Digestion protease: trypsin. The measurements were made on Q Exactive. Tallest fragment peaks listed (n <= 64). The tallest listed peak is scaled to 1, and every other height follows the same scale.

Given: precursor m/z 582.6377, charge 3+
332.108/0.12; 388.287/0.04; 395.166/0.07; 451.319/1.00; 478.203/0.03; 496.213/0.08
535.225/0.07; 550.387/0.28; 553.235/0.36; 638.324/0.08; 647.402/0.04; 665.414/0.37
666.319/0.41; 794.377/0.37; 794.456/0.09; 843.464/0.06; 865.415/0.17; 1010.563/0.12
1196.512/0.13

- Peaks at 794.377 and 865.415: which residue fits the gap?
  The distance between the peaks is 71.038, which fits the residue mass of alanine (A), 71.037.

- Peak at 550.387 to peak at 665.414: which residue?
  A gap of 115.027 fits aspartate (D), residue mass 115.027.

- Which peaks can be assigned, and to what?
  332.11 (int SED) | 395.17 (b(3)) | 451.32 (y(1)) | 478.20 (b(4)-H2O) | 496.21 (b(4)) | 535.23 (b(5)-H2O) | 550.39 (y(2)) | 553.24 (b(5)) | 638.32 (a(6)) | 647.40 (y(3)-H2O) | 665.41 (y(3)) | 666.32 (b(6)) | 794.38 (b(7)) | 794.46 (y(4)) | 865.42 (b(8)) | 1196.51 (b(11))

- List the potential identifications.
  [+42.0106]-SHQTGIQASEDVK[+304.2071]
Conf.: 99%
Alternative assignments: n/a